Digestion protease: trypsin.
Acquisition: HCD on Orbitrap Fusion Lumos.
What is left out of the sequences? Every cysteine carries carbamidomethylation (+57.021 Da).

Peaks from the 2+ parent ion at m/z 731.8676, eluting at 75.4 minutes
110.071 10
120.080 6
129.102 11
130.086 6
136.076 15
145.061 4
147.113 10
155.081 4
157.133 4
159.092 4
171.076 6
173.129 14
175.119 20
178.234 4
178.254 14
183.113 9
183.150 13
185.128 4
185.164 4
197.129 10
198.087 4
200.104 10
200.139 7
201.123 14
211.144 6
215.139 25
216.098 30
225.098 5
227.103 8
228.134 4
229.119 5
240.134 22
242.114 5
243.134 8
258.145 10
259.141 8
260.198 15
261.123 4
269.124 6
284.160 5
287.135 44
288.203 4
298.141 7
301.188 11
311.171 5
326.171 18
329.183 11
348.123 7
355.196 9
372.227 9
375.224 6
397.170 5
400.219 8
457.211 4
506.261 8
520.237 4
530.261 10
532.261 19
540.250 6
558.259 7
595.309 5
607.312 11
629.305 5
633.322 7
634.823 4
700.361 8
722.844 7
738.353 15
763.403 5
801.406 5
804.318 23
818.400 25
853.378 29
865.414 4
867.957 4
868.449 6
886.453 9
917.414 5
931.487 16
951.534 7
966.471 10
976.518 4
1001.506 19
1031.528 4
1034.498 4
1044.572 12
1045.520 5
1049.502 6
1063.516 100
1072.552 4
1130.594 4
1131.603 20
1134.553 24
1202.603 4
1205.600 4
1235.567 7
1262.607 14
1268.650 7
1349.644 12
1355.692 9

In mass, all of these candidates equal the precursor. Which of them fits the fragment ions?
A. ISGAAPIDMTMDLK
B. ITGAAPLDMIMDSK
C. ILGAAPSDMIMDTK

The answer is A. b and y ions matched: 18 for A, 4 for B and 5 for C.

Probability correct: 99%
Peak assignments:
147.113	y1
260.198	y2
375.224	y3
506.261	y4
607.312	y5
738.353	y6
853.378	y7
966.471	y8
1063.516	y9
532.261	y9 2+
1134.553	y10
1205.600	y11
1262.607	y12
1349.644	y13
201.123	b2
258.145	b3
329.183	b4
400.219	b5
129.102	y1-H2O
130.086	y1-NH3
183.113	b2-H2O
240.134	b3-H2O
311.171	b4-H2O
173.129	a2
301.188	a4
372.227	a5
198.087	internal-SGA-H2O
200.104	internal-GAA
216.098	internal-SGA
287.135	internal-SGAA
326.171	internal-PID
348.123	internal-DMT
457.211	internal-PIDM
558.259	internal-PIDMT